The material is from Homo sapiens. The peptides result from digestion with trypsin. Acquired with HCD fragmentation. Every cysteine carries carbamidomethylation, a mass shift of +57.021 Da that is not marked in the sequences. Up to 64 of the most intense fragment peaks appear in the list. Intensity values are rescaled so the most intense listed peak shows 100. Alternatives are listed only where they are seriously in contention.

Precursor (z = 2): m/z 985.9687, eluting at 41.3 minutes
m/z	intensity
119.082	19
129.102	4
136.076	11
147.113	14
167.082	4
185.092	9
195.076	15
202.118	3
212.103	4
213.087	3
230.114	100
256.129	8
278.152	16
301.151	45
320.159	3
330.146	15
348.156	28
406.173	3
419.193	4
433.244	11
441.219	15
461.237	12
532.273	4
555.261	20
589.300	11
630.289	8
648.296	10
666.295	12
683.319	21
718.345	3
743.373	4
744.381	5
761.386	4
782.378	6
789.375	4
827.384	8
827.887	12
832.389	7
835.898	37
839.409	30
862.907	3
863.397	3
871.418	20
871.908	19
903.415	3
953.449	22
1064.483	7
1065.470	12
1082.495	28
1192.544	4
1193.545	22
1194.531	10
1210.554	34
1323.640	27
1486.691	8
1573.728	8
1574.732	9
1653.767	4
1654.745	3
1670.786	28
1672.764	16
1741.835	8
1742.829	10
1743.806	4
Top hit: TQAPSYLQQ[Deamidated]NGVQNYMK
Confidence: fair
Alternatives: TQAPSYLQQN[Deamidated]GVQNYMK (speculative)
Too few site-determining ions to place the modification firmly.
From protein: Cullin-5 (CUL5, Q93034)
Position in protein: 216-232
Taxon: Homo sapiens
Measured neutral mass: 1969.923 Da
Peak assignments, taking the likeliest candidate:
ion	m/z
y1	147.113
y2	278.152
y3	441.219
y4	555.261
y5	683.319
y7	839.409
y8	953.449
y9	1082.495
y10	1210.554
y11	1323.640
y12	1486.691
y13	1573.728
y14	1670.786
y14 2+	835.898
y15	1741.835
y15 2+	871.418
b2	230.114
b3	301.151
b6	648.296
b7	761.386
y1-H2O	129.102
y5-NH3	666.295
y9-NH3	1065.470
y14-NH3	1653.767
y14-NH3 2+	827.384
y15-NH3 2+	862.907
b2-H2O	212.103
b2-NH3	213.087
b6-H2O	630.289
b7-H2O	743.373
a2	202.118
PS-H2O internal	167.082
PS internal	185.092
APS internal	256.129
PSY-H2O internal	330.146
PSY internal	348.156
QNY internal	406.173
APSY internal	419.193
PSYL internal	461.237
PSYLQ internal	589.300
PSYLQQ[Deamidated] internal	718.345
imm Y	136.076
y14-NH3 2+ M+1	827.887
y13 M+1	1574.732
y15 M+1	1742.829